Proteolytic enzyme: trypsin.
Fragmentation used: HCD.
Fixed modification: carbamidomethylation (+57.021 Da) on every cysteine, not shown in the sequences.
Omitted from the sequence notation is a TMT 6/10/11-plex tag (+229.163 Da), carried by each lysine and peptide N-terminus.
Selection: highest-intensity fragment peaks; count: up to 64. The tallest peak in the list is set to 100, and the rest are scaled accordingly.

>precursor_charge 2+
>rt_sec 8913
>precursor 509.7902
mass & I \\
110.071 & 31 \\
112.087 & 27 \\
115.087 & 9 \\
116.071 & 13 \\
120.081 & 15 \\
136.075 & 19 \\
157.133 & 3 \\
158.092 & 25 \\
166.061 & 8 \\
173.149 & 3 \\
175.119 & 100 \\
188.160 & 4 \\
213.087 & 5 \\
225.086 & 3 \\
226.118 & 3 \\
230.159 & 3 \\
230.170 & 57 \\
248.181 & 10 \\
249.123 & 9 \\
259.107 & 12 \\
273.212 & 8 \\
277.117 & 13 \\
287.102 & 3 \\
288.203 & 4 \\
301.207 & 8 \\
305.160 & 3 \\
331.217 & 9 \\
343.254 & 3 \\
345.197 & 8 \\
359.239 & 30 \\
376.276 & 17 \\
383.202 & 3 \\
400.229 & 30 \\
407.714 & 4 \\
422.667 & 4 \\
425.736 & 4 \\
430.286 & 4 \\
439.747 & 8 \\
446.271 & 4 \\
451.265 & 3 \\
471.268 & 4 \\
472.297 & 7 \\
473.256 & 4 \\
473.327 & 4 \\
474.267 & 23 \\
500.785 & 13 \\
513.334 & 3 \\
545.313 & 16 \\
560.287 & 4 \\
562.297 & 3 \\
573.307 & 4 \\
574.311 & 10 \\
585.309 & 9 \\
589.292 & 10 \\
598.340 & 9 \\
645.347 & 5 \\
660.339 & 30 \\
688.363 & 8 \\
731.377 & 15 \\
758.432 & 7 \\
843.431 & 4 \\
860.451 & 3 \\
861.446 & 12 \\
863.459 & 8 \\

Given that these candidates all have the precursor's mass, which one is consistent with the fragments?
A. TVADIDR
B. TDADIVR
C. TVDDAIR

Option: C; peptide: TVDDAIR.

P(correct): 99%
Interpreted peaks: 112.087 imm. R-NH3, 158.092 y1-NH3+, 175.119 y1+, 230.170 whole tag, 288.203 y2+, 331.217 b1+, 359.239 y3+, 430.286 b2+, 474.267 y4+, 500.785 p-H2O++, 545.313 b3+, 589.292 y5+, 660.339 b4+, 688.363 y6+, 731.377 b5+